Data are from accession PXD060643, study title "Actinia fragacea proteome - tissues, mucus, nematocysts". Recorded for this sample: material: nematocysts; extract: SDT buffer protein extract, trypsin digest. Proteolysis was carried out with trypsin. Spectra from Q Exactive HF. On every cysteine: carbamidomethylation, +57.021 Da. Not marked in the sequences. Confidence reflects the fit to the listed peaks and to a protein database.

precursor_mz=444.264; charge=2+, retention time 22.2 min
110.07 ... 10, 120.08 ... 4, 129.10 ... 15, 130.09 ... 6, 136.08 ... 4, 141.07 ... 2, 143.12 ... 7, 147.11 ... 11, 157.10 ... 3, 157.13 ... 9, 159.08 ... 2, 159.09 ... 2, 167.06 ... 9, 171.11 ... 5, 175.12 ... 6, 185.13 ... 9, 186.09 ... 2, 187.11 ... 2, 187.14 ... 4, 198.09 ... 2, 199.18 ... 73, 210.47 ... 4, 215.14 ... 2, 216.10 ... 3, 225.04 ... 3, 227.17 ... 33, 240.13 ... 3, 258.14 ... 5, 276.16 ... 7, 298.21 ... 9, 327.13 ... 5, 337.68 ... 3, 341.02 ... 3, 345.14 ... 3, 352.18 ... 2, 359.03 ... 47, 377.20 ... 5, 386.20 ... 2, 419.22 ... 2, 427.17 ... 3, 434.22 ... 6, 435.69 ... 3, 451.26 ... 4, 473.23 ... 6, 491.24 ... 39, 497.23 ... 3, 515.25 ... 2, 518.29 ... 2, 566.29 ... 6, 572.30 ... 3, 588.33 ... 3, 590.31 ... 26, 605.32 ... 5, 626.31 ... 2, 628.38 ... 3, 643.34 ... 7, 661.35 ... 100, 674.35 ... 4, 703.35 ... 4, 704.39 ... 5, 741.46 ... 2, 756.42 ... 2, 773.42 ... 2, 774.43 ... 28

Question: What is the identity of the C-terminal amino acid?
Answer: Lysine, K.

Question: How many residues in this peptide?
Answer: Its length is 9 residues.

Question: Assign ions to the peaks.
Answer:
147.11	y1
276.16	y2
377.20	y3
434.22	y4
491.24	y5
590.31	y6
661.35	y7
774.43	y8
227.17	b2
298.21	b3
129.10	y1-18
130.09	y1-17
258.14	y2-18
473.23	y5-18
572.30	y6-18
643.34	y7-18
756.42	y8-18
199.18	a2
141.07	internal GT-18
143.12	internal AV-28
157.10	internal VG
157.13	internal LA-28
159.08	internal GT
171.11	internal AV
185.13	internal LA
198.09	internal GGT-18
216.10	internal GGT
345.14	internal GGTE

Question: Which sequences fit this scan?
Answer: ILAVGGTEK (0.99)

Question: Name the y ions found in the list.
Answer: y1, y2, y3, y4, y5, y6, y7 and y8.

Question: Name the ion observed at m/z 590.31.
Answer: The peak at m/z 590.31 belongs to y6, i.e. the last 6 residues (VGGTEK), charge 1+.

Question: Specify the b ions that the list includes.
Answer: b2 and b3.

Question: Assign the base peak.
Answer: m/z 661.35 is identified as y7, representing the last 7 residues (AVGGTEK), charge 1+.